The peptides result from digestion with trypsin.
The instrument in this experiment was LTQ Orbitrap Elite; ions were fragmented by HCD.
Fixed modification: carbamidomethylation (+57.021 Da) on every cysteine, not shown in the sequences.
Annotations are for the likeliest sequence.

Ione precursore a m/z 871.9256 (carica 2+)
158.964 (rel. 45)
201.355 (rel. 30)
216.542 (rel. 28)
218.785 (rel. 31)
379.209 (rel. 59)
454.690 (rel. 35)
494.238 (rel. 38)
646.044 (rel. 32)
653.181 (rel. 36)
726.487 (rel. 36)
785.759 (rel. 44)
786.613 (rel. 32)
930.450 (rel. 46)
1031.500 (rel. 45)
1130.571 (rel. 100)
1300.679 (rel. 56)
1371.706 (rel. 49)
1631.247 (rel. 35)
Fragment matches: 379.21: y3; 494.24: y4; 930.45: y8; 1031.50: y9; 1130.57: y10; 1300.68: y12; 1371.71: y13
Leading candidate: GQDAAGIVTIDAHN(deam)GFR
Posterior probability: 0.90
Chemical formula: C74H115N23O26; Calculated mass: 1741.8384 Da; Precursor error: -1.0 ppm; Cleavages seen: 7 of 16; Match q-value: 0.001